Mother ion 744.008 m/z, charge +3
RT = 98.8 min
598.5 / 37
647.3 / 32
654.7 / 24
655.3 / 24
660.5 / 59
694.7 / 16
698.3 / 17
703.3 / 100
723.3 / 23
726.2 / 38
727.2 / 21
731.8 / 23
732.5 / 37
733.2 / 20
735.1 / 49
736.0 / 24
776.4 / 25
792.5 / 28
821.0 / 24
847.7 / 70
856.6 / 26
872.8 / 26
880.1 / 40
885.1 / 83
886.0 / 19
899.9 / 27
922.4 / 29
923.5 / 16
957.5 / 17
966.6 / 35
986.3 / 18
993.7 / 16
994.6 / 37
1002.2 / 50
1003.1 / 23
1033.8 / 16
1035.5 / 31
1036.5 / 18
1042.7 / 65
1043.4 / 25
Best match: DGHPSNPDDIFLC(+71.04)TGASDGIK [toss-up, 40%]
Peak annotations: y(7) = 647.3, y(9) = 922.4, y(10) = 1035.5, b(11) 2+ = 598.5, b(12) 2+ = 654.7, b(14) 2+ = 792.5, b(15) 2+ = 821.0, b(16) 2+ = 856.6, b(17) 2+ = 899.9, b(18) 2+ = 957.5, b(20) 2+ = 1042.7, y(9) M+1 = 923.5, y(10) M+1 = 1036.5

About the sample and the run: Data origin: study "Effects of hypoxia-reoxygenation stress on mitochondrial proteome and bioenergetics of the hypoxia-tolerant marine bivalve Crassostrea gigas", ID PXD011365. The sample originates from Magallana gigas. Enzyme: trypsin. The experiment used CID for fragmentation. Expect fragment mass errors of up to 0.5 m/z.